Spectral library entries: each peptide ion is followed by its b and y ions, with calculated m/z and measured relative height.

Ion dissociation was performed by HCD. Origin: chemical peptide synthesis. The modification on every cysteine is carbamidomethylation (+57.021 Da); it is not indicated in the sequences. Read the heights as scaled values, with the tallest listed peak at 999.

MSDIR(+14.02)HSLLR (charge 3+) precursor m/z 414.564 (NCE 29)
175.119 110 y1
219.080 20 b2
288.203 20 y2
313.193 20 y5 2+
398.251 30 y6 2+
401.287 20 y3
454.793 999 y7 2+
488.319 70 y4
512.307 230 y8 2+
555.823 899 y9 2+
625.378 90 y5

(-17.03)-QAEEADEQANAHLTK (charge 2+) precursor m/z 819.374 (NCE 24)
147.113 250 y1
183.076 130 b2
248.160 619 y2
312.119 689 b3
361.245 490 y3
441.162 999 b4
441.743 20 y8 2+
498.303 539 y4
506.265 120 y9 2+
512.199 609 b5
563.778 230 y10 2+
569.341 320 y5
599.297 589 y11 2+
627.226 420 b6
663.818 450 y12 2+
683.383 549 y6
728.339 180 y13 2+
754.421 819 y7
756.268 240 b7
882.479 579 y8
884.327 50 b8
955.364 200 b9
1011.522 539 y9
1069.407 10 b10
1126.549 739 y10
1140.444 180 b11
1197.586 360 y11
1277.503 210 b12
1326.628 50 y12
1390.587 230 b13
1491.635 140 b14

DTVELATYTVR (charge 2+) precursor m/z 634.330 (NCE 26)
175.119 60 y1
217.082 180 b2
274.187 40 y2
316.150 140 b3
375.235 110 y3
445.193 380 b4
526.293 70 y9 2+
538.298 190 y4
558.277 130 b5
629.314 70 b6
639.346 509 y5
710.383 999 y6
730.362 20 b7
823.467 729 y7
952.510 789 y8
1051.578 170 y9

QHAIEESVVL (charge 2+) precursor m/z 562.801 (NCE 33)
132.102 579 y1
231.170 908 y2
266.125 295 b2
337.162 307 b3
398.185 91 b7 2+
450.246 170 b4
579.289 227 b5
708.331 329 b6
795.363 999 b7
894.432 659 b8

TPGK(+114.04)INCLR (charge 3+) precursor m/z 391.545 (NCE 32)
144.605 10 y2 2+
175.119 340 y1
199.108 120 b2
224.620 50 y3 2+
249.637 10 b4 2+
256.129 20 b3
281.642 20 y4 2+
288.203 400 y2
338.184 10 y5 2+
448.234 839 y3
459.253 120 y6 2+
487.764 20 y7 2+
498.267 70 b4
499.758 40 b8 2+
536.290 160 y8 2+
562.277 999 y4
611.351 40 b5
675.361 819 y5
917.499 190 y6
974.520 140 y7